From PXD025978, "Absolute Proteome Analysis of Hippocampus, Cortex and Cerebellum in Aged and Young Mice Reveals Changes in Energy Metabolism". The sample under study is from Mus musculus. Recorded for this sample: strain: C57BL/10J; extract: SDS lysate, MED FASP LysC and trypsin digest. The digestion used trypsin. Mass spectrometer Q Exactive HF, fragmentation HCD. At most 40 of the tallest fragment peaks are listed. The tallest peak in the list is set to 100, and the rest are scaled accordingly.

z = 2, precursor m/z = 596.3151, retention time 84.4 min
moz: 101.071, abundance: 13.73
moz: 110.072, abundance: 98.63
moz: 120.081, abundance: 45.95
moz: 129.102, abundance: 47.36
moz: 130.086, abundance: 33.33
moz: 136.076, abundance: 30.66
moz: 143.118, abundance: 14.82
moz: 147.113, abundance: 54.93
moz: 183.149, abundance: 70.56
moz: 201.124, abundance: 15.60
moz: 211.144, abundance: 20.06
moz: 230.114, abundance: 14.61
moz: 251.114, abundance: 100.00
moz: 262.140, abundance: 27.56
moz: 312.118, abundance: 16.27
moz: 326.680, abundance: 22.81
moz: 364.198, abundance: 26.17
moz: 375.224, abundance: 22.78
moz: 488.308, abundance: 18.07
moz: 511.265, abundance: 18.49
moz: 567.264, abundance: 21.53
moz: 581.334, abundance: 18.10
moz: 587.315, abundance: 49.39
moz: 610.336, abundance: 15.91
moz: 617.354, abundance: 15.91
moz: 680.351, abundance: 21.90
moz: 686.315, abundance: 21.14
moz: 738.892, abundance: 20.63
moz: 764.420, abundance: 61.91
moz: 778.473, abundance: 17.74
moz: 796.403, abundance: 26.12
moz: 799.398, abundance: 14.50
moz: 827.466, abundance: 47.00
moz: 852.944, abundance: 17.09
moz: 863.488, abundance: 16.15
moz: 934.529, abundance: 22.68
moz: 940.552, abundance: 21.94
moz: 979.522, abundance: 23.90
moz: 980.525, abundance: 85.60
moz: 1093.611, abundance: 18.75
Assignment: QEAVFEILDK
Assignment confidence: almost certain, 99%
Modified residues: none | Formula: C54H86N12O18 | Backbone bonds with an ion: 8 of 9 | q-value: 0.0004 | Protein match: Sulfide:quinone oxidoreductase, mitochondrial (Sqor, Q9R112) | Location: 271-280 | Taxon: Mus musculus | Neutral mass: 1190.616 Da | Residues the ladder does not order: Q1-E2
Fragment matches: 101.071 = a1, 120.081 = imm F, 129.102 = y1-18, 130.086 = y1-17, 147.113 = y1, 230.114 = a2, 262.140 = y2, 312.118 = b3-17, 375.224 = y3, 488.308 = y4, 587.315 = precursor-18^2, 617.354 = y5, 686.315 = b6-18, 764.420 = y6, 799.398 = b7-18, 863.488 = y7, 934.529 = y8